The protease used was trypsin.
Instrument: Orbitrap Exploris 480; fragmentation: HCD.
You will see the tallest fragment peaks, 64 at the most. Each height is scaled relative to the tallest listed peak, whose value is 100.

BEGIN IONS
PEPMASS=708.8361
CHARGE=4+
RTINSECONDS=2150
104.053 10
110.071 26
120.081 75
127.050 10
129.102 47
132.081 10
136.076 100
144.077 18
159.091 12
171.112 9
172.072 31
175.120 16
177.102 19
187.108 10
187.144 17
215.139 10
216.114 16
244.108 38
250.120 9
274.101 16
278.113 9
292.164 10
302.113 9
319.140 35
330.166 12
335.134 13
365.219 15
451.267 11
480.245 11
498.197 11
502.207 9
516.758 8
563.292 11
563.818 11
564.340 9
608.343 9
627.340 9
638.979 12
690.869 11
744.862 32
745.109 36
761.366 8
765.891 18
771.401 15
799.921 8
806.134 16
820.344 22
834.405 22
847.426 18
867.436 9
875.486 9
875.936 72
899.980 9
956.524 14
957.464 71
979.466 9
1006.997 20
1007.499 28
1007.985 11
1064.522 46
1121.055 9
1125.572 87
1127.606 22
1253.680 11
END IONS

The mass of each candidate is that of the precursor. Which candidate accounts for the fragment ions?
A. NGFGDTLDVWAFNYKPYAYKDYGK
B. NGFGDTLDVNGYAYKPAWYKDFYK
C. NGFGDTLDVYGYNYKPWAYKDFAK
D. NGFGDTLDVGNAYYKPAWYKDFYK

NGFGDTLDVYGYNYKPWAYKDFAK (C).

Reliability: 0.99
Assignments: 120.081 imm(F) | 129.102 y1-H2O | 136.076 imm(Y) | 144.077 a2 | 159.091 imm(W) | 172.072 b2 | 187.144 TL-CO internal | 215.139 TL internal | 250.120 YN-CO internal | 274.101 GDT internal | 278.113 YN internal | 292.164 YK internal | 302.113 b3-NH3 | 319.140 b3 | 330.166 DTL internal | 335.134 GYN internal | 365.219 y3 | 480.245 y4 | 498.197 YGYN internal | 563.292 y9^2+ | 608.343 y5 | 627.340 y10^2+ | 761.366 PWAYKD internal | 765.891 y12^2+ | 771.401 y6 | 820.344 b8 | 847.426 y13^2+ | 875.936 y14^2+ | 957.464 y15^2+ | 1006.997 y16^2+ | 1007.499 y16^2+ isotope | 1064.522 y17^2+ | 1121.055 y18^2+ | 1125.572 y9 | 1253.680 y10